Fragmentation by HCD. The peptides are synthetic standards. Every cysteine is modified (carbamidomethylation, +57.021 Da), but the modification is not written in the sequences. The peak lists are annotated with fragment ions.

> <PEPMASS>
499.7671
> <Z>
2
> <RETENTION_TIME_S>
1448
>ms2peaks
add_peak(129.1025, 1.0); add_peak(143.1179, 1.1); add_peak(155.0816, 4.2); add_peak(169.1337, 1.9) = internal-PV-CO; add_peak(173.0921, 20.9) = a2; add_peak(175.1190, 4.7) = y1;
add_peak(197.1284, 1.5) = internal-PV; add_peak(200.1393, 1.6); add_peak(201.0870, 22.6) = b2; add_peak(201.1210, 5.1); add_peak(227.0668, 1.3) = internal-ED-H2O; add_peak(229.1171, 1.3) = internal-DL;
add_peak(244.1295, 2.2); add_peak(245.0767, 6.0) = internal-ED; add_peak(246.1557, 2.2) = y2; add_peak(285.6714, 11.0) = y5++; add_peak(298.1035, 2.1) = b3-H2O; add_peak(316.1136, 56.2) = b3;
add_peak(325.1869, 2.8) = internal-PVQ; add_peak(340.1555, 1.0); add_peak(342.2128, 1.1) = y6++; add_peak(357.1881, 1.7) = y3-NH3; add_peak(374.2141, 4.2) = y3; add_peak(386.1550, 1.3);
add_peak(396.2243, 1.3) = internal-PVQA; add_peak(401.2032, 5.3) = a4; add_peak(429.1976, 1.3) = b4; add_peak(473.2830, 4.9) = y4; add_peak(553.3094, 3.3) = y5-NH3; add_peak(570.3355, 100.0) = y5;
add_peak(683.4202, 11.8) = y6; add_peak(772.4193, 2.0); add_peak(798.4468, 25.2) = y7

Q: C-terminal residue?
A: Arginine, written R.

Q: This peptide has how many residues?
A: It contains 9 residues.

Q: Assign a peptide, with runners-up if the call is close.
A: AEDLPVQAR (99%)

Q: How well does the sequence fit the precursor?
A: Calculated m/z 499.7669 implies an error of +0.4 ppm.

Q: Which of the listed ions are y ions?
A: y1, y2, y3, y4, y5, y6 and y7.

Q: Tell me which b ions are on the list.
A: b2, b3 and b4.

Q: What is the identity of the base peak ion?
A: You are looking at y5 at m/z 570.3355, which corresponds to the last 5 residues (PVQAR), charge 1+.